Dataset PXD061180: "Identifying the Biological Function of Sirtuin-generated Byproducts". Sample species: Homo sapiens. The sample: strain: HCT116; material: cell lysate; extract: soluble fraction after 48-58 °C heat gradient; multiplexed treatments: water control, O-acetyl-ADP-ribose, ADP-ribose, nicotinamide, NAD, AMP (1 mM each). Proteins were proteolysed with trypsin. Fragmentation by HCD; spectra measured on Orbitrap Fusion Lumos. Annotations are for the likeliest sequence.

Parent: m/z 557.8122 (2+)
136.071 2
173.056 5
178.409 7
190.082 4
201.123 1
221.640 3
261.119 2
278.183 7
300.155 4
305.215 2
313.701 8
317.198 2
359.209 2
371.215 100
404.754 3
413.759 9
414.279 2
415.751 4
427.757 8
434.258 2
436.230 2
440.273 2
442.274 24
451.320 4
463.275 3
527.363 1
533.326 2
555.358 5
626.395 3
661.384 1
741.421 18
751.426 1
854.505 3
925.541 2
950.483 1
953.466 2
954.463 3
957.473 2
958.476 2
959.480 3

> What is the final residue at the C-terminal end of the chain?
It is asparagine (N).

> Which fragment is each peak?
190.082: y2 +GN
261.119: y3 +A
442.274: b1 +(+304.21)-H
555.358: b2 +I
626.395: b3 +A
741.421: b4 +D
371.215: b4++
854.505: b5 +L
427.757: b5++
925.541: b6 +A
463.275: b6++
173.056: y2-NH3
414.279: a1
527.363: a2
300.155: int. IAD
305.215: intact tag

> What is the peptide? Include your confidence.
(+304.21)-HIADLAGN, 0.99

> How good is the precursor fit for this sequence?
Expected m/z 557.8124; deviation -0.4 ppm.

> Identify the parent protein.
Beta-enolase (ENO3, P13929), residues 133 to 140 (other genes whose proteins hold it: 1).

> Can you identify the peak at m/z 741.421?
m/z: 741.421 | Ion: b4 | Description: the first 4 residues (HIAD), charge 1+